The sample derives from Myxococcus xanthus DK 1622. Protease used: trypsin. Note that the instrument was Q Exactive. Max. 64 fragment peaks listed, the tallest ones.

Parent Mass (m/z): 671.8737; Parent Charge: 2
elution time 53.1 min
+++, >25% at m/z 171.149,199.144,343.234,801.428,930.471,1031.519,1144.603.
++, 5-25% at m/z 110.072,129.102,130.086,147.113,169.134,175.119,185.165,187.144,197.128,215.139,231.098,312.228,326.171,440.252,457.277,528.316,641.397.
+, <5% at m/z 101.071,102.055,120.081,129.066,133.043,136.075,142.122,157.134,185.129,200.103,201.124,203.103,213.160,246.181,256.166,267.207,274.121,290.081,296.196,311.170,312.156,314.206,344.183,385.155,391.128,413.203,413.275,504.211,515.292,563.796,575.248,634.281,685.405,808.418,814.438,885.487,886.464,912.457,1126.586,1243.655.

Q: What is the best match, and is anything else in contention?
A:
1. VVLTEC[Carbamidomethyl]IANPVK | 0.99

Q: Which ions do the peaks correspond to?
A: 171.15 (a2+), 199.14 (b2+), 1031.52 (y9+), 1144.60 (y10+), 343.23 (y3+), 801.43 (y7+), 930.47 (y8+), 215.14 (internal-LT), 528.32 (y5+), 457.28 (y4+), 197.13 (internal-PV), 147.11 (y1+), 187.14 (internal-LT-CO), 129.10 (y1-H2O+), 641.40 (y6+), 312.23 (b3+), 326.17 (internal-LTE-H2O), 185.17 (internal-VL-CO), 169.13 (internal-PV-CO), 130.09 (y1-NH3+), 440.25 (y4-NH3+), 231.10 (internal-TE), 213.16 (internal-VL), 391.13 (internal-TEC[Carbamidomethyl]), 246.18 (y2+), 102.06 (Imm-E), 504.21 (internal-LTEC[Carbamidomethyl]), 133.04 (Imm-C(cam)), 563.80 (y10-H2O++), 311.17 (internal-NPV), 296.20 (internal-VLT-H2O), 344.18 (internal-LTE), 1126.59 (y10-H2O+), 912.46 (y8-H2O+), 203.10 (internal-TE-CO), 413.28 (b4+), 274.12 (internal-C[Carbamidomethyl]I), 185.13 (internal-IA), 314.21 (internal-VLT), 886.46 (b8+), 290.08 (internal-EC[Carbamidomethyl]), 157.13 (internal-IA-CO)

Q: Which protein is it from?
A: Protein translocase subunit SecD (secD, Q1D3B6), residues 278 to 289.

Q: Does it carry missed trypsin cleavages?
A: No missed cleavages.

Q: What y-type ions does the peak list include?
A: y1, y2, y3, y4, y5, y6, y7, y8, y9 and y10.

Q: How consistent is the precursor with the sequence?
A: Compared with the calculated m/z (671.8736), the error amounts to +0.2 ppm.